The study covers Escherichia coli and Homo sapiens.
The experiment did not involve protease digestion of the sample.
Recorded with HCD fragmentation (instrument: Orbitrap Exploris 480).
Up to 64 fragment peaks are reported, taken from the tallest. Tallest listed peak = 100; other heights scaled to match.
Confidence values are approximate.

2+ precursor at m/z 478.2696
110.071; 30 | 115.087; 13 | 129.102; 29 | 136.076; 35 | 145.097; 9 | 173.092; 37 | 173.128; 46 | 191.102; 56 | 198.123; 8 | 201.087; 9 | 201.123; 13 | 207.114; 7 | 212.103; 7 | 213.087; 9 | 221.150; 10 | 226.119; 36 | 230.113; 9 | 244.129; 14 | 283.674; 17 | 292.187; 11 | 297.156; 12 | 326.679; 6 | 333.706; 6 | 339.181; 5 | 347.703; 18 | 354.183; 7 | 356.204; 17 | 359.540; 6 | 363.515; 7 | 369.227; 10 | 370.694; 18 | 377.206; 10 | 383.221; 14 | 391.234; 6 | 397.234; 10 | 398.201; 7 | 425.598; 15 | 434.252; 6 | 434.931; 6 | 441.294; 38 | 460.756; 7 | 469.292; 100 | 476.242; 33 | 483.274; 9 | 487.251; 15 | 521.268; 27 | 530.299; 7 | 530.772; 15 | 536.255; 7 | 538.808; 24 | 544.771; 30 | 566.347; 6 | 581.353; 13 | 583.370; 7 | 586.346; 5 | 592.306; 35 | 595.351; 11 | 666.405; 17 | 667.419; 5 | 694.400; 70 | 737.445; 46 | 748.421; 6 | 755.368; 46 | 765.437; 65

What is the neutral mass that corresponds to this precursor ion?
A neutral mass of 954.525 Da follows from (m/z − 1.00728) × 2.

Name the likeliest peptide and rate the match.
  ARQIPQATA | 0.99

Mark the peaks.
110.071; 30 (none) | 115.087; 13 (none) | 129.102; 29 (none) | 136.076; 35 (none) | 145.097; 9 (none) | 173.092; 37 (y2-H2O) | 173.128; 46 (none) | 191.102; 56 (y2) | 198.123; 8 (none) | 201.087; 9 (none) | 201.123; 13 (none) | 207.114; 7 (none) | 212.103; 7 (none) | 213.087; 9 (none) | 221.150; 10 (none) | 226.119; 36 (none) | 230.113; 9 (none) | 244.129; 14 (y3-H2O) | 283.674; 17 (b5(2+)) | 292.187; 11 (none) | 297.156; 12 (internal PQA) | 326.679; 6 (none) | 333.706; 6 (none) | 339.181; 5 (b3-NH3) | 347.703; 18 (b6(2+)) | 354.183; 7 (none) | 356.204; 17 (b3) | 359.540; 6 (none) | 363.515; 7 (none) | 369.227; 10 (none) | 370.694; 18 (none) | 377.206; 10 (none) | 383.221; 14 (b7(2+)) | 391.234; 6 (none) | 397.234; 10 (none) | 398.201; 7 (internal PQAT) | 425.598; 15 (none) | 434.252; 6 (none) | 434.931; 6 (none) | 441.294; 38 (a4) | 460.756; 7 (none) | 469.292; 100 (b4) | 476.242; 33 (none) | 483.274; 9 (none) | 487.251; 15 (y5) | 521.268; 27 (none) | 530.299; 7 (none) | 530.772; 15 (none) | 536.255; 7 (none) | 538.808; 24 (none) | 544.771; 30 (none) | 566.347; 6 (b5) | 581.353; 13 (none) | 583.370; 7 (none) | 586.346; 5 (none) | 592.306; 35 (none) | 595.351; 11 (none) | 666.405; 17 (a6) | 667.419; 5 (none) | 694.400; 70 (b6) | 737.445; 46 (a7) | 748.421; 6 (none) | 755.368; 46 (none) | 765.437; 65 (b7)

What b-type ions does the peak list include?
b3, b4, b5, b6 and b7.

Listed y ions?
y2 and y5.

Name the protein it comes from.
D-3-phosphoglycerate dehydrogenase (PHGDH, O43175, Homo sapiens), residues 118 to 126.